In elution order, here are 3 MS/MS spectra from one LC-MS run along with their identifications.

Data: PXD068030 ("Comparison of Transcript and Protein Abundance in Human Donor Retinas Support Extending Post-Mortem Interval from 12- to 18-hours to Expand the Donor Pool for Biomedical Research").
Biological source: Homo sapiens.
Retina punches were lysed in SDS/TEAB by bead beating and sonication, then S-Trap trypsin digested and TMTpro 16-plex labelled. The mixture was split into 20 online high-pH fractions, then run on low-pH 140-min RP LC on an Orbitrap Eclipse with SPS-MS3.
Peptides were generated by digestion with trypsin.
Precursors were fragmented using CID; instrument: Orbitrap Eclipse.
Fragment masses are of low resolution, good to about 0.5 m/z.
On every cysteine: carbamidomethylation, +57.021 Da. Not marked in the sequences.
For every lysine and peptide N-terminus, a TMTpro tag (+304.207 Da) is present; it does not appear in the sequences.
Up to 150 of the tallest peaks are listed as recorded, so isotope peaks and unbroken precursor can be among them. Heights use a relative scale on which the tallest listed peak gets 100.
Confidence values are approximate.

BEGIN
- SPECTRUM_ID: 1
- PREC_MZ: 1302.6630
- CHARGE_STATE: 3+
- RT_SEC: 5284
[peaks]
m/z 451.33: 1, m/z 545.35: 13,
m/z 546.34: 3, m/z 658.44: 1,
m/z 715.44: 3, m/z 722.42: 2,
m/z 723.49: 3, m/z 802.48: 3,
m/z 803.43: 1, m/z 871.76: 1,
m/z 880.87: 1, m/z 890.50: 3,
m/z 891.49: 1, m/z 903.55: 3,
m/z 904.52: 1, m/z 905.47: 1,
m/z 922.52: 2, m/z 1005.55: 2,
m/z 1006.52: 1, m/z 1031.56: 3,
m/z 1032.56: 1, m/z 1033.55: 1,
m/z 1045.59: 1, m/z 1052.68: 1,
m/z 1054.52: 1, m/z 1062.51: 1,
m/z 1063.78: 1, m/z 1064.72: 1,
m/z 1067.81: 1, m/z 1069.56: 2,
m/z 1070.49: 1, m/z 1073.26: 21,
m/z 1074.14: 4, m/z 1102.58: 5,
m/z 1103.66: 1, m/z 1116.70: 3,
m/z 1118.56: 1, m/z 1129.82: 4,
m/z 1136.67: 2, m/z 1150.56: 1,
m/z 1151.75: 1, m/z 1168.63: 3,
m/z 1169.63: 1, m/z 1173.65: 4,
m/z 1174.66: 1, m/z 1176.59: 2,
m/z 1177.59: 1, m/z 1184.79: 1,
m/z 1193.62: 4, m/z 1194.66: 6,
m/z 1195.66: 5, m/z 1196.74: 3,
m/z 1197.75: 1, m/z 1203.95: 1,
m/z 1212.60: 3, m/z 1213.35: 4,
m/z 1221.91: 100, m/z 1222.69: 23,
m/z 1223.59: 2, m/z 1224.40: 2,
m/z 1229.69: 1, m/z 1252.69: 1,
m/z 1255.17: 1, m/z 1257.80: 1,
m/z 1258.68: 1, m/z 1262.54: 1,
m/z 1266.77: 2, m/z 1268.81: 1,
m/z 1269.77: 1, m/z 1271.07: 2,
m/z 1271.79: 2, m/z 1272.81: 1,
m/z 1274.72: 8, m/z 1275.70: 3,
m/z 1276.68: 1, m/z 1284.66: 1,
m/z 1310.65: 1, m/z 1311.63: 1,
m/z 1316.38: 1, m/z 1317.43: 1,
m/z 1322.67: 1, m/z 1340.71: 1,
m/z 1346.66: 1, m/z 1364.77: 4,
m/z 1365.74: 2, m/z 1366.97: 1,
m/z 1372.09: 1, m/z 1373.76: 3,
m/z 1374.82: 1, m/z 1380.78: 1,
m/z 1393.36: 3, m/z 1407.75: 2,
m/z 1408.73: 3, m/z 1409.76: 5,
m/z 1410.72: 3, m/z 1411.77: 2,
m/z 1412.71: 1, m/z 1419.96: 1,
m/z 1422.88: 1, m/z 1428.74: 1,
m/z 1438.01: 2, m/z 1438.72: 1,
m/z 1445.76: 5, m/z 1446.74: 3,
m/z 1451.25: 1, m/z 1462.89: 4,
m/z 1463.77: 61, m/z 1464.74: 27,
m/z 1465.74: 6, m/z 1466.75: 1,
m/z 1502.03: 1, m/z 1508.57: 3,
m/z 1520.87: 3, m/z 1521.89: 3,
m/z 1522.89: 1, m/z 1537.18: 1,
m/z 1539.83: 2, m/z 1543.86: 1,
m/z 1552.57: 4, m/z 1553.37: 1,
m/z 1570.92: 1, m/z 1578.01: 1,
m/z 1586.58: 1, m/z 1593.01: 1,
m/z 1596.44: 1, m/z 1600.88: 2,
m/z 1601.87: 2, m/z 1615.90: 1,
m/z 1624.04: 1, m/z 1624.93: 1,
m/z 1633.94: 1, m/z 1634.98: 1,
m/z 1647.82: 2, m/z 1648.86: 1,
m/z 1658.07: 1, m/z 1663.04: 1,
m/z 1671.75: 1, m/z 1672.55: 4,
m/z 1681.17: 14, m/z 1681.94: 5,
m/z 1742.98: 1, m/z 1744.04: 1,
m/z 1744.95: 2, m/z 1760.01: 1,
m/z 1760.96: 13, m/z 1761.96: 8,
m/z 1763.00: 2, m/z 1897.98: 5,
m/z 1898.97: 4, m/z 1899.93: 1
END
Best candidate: LGCSPAN[+0.9840]GNSTVPSLPDNNALFVTAAQTSGLPSSVR picked at isotope +1
Reliability: fairly high, 85%
Order taken from the database: L1-A6, G8-T11, P13-S14, P16-L21, G30-L31, P32-R36
Interpreted peaks: 545.35 is y5, 546.34 is y5 M+1, 715.44 is y7, 802.48 is y8, 803.43 is y8 M+1, 890.50 is b6, 891.49 is b6 M+1, 903.55 is y9, 904.52 is y9 M+1, 1005.55 is b7, 1006.52 is b7 M+1, 1031.56 is y10, 1032.56 is y10 M+1, 1073.26 is y21++, 1102.58 is y11, 1103.66 is y11 M+1, 1129.82 is y22++, 1173.65 is y12, 1174.66 is y12 M+1, 1221.91 is y24++, 1266.77 is b22++, 1274.72 is y13, 1275.70 is y13 M+1, 1364.77 is b11, 1365.74 is b11 M+1, 1373.76 is y14, 1374.82 is y14 M+1, 1393.36 is b25-H2O++, 1445.76 is b12-H2O, 1463.77 is b12, 1464.74 is b12 M+1, 1508.57 is y30++, 1520.87 is y15, 1521.89 is y15 M+1, 1681.17 is b31++, 1760.96 is b15, 1761.96 is b15 M+1

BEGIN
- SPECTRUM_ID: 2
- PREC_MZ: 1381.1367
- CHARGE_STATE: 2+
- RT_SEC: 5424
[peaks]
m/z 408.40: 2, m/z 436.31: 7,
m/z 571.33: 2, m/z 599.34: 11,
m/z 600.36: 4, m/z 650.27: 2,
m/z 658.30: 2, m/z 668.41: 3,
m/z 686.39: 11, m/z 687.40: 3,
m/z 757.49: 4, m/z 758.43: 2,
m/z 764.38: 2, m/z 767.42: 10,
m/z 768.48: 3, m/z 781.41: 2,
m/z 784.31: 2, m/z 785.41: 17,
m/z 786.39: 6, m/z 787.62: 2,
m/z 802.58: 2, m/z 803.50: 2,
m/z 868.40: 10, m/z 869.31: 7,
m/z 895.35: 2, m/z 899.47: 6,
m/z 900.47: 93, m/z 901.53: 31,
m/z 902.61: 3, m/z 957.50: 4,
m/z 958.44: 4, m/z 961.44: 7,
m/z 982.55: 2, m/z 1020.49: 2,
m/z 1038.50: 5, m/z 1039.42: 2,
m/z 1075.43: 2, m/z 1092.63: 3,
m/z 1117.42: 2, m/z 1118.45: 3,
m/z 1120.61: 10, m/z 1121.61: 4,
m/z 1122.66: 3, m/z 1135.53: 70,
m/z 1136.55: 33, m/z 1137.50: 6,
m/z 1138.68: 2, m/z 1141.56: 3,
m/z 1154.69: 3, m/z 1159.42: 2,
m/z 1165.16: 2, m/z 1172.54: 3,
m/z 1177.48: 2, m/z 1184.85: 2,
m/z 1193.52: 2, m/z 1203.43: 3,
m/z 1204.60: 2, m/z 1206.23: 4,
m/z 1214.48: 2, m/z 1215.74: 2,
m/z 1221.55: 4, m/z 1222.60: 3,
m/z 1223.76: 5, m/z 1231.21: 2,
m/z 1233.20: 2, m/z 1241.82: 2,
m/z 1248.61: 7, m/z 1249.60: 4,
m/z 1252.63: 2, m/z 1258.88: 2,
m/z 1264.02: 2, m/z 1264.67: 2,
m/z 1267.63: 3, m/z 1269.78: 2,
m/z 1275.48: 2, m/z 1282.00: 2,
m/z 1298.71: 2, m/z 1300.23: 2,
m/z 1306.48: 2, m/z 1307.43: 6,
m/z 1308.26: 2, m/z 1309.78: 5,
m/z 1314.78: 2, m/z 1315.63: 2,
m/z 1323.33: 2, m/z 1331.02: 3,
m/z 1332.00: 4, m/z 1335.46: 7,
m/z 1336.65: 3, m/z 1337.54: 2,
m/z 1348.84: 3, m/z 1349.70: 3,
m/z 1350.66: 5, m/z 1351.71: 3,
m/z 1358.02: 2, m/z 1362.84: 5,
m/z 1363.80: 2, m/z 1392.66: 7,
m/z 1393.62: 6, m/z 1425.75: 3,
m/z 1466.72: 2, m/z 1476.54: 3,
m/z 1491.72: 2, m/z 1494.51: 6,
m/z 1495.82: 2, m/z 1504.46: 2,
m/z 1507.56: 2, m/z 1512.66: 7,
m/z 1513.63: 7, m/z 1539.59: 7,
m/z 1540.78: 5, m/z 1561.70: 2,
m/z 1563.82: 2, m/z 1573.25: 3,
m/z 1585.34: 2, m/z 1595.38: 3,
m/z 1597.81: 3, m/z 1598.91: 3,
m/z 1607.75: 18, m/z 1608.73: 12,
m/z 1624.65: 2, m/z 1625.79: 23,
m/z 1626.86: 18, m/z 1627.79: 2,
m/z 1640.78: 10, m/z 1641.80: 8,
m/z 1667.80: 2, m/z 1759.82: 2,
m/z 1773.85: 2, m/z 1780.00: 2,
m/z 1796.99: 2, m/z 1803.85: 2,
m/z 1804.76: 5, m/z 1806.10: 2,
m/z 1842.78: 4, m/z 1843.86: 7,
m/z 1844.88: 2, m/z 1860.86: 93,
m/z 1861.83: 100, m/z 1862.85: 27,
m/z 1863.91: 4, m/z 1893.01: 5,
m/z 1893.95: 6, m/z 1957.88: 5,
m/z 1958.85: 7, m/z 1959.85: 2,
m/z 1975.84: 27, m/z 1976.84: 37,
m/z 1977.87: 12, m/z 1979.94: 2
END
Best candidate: MYSVN[+0.9840]GYTFGSLPGLSMCAEDR picked at isotope +1
Reliability: fairly high, 90%
Order taken from the database: G14-L15, C18-R22
Interpreted peaks: 436.31 is b1, 571.33 is a2, 599.34 is b2, 600.36 is b2 M+1, 650.27 is y5, 658.30 is a3, 686.39 is b3, 687.40 is b3 M+1, 757.49 is a4, 767.42 is b4-H2O, 768.48 is b4-H2O M+1, 781.41 is y6, 785.41 is b4, 786.39 is b4 M+1, 868.40 is y7, 869.31 is y7 M+1, 900.47 is b5, 901.53 is b5 M+1, 957.50 is b6, 1038.50 is y9, 1039.42 is y9 M+1, 1092.63 is a7, 1118.45 is y10-NH3, 1120.61 is b7, 1121.61 is b7 M+1, 1135.53 is y10, 1136.55 is y10 M+1, 1193.52 is a8, 1221.55 is b8, 1222.60 is b8 M+1, 1248.61 is y11, 1249.60 is y11 M+1, 1350.66 is b9-H2O, 1392.66 is y13, 1393.62 is y13 M+1, 1425.75 is b10, 1512.66 is b11, 1513.63 is b11 M+1, 1597.81 is a12, 1607.75 is b12-H2O, 1608.73 is b12-H2O M+1, 1625.79 is b12, 1626.86 is b12 M+1, 1640.78 is y15, 1641.80 is y15 M+1, 1842.78 is y17-H2O, 1843.86 is y17-NH3, 1844.88 is y17-NH3 M+1, 1860.86 is y17, 1861.83 is y17 M+1, 1893.01 is b15, 1893.95 is b15 M+1, 1957.88 is y18-H2O, 1975.84 is y18, 1976.84 is y18 M+1

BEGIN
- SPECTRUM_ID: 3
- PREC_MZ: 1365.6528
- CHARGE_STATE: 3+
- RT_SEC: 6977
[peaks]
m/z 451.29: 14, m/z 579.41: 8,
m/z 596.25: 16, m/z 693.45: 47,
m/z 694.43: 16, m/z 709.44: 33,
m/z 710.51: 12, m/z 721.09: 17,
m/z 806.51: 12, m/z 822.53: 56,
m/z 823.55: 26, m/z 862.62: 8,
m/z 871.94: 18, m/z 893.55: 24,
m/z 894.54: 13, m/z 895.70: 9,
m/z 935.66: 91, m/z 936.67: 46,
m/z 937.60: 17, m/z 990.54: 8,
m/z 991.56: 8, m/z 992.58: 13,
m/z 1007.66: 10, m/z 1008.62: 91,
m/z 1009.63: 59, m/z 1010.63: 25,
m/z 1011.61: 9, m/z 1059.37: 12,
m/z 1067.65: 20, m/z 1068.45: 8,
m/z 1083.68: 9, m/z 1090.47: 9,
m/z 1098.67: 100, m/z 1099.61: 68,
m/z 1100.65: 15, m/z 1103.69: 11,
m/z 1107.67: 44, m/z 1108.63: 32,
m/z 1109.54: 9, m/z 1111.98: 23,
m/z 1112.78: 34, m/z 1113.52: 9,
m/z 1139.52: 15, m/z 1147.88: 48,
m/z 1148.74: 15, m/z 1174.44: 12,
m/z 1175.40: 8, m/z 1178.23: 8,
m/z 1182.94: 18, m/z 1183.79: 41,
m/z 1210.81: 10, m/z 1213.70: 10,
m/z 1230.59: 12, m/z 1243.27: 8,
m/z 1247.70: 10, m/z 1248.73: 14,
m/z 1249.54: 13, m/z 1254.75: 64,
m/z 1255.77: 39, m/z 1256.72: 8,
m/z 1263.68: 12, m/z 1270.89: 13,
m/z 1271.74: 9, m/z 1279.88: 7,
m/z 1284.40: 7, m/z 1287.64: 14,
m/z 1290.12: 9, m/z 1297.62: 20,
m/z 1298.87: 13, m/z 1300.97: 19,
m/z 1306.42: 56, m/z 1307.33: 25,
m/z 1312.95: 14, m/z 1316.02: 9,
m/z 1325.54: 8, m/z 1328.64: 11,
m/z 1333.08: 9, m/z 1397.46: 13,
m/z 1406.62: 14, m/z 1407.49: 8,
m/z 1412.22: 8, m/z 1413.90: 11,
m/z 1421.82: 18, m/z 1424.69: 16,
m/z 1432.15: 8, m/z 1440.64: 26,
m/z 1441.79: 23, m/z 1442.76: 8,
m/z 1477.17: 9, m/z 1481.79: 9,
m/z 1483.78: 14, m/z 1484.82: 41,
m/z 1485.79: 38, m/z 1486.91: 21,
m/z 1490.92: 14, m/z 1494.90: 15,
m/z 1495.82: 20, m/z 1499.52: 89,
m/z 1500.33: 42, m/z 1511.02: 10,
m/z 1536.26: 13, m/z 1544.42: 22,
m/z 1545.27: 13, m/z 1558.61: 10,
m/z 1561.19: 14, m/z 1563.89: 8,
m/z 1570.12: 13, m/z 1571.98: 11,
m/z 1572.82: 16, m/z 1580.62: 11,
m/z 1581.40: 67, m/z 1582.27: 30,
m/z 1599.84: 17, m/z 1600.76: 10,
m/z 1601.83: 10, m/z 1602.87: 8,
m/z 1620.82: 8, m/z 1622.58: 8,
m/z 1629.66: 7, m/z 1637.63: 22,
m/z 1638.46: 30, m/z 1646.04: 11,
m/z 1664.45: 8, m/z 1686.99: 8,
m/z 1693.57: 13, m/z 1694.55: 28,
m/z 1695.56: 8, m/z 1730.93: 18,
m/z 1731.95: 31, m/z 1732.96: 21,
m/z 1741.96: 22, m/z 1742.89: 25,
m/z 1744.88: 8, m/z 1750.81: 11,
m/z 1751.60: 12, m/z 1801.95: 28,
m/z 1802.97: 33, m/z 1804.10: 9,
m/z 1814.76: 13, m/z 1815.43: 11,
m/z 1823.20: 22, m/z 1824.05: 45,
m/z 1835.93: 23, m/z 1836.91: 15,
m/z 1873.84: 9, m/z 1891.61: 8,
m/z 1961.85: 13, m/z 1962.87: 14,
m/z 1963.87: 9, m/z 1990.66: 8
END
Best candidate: YQILLYN[+0.9840]GDVDMACNFMGDEWFVDSLNQK
Reliability: fairly high, 85%
Precursor mass error: -0.8 ppm
Order taken from the database: Y1-I3, G8-V10, N15-F16, G18-D19
Interpreted peaks: 451.29 is y1, 579.41 is y2, 693.45 is y3, 694.43 is y3 M+1, 709.44 is b3, 710.51 is b3 M+1, 721.09 is y9++, 806.51 is y4, 822.53 is b4, 823.55 is b4 M+1, 893.55 is y5, 894.54 is y5 M+1, 935.66 is b5, 936.67 is b5 M+1, 990.54 is y6-H2O, 991.56 is y6-NH3, 1008.62 is y6, 1009.63 is y6 M+1, 1067.65 is y15++, 1098.67 is b6, 1099.61 is b6 M+1, 1107.67 is y7, 1108.63 is y7 M+1, 1111.98 is b16++, 1147.88 is y16++, 1213.70 is b7, 1248.73 is y18++, 1254.75 is y8, 1255.77 is y8 M+1, 1263.68 is b19++, 1306.42 is y19++, 1412.22 is b21-H2O++, 1484.82 is b10, 1485.79 is b10 M+1, 1494.90 is b22++, 1499.52 is y23++, 1544.42 is b23++, 1580.62 is y24++, 1599.84 is b11, 1600.76 is b11 M+1, 1730.93 is b12, 1741.96 is y12, 1742.89 is y12 M+1, 1801.95 is b13, 1802.97 is b13 M+1